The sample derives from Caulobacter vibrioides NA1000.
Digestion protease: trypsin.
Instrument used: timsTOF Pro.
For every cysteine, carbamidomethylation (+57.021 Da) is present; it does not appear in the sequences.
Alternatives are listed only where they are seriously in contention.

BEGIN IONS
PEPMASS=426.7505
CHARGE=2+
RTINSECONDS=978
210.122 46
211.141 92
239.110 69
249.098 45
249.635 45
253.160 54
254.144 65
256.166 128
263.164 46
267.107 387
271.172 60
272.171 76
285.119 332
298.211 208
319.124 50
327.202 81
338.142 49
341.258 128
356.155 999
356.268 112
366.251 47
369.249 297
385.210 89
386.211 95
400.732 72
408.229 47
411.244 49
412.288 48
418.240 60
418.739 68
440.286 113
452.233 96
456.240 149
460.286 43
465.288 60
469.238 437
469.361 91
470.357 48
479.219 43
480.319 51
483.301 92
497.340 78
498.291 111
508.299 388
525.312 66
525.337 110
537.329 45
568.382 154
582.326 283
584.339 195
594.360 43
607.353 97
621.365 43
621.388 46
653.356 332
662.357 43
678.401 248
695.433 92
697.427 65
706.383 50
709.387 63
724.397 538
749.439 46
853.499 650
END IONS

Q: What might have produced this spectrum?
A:
* KAALIAEH - very high

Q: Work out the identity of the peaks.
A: internal-AAL 256.166 | y2-H2O 267.107 | b3 271.172 | y2 285.119 | internal-ALI 298.211 | y3-H2O 338.142 | y3 356.155 | b4-H2O 366.251 | internal-AALI 369.249 | parent-NH3^2+ 418.240 | y4 469.238 | b5-NH3 480.319 | b5 497.340 | b6 568.382 | y5 582.326 | y6 653.356 | b7 697.427 | y7-H2O 706.383 | y7 724.397

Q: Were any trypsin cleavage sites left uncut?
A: Yes: after K1 (1 in all).

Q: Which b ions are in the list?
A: b3, b5, b6 and b7.

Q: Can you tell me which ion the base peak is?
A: The ion y3 gives the peak at m/z 356.155; it corresponds to the last 3 residues (AEH), charge 1+.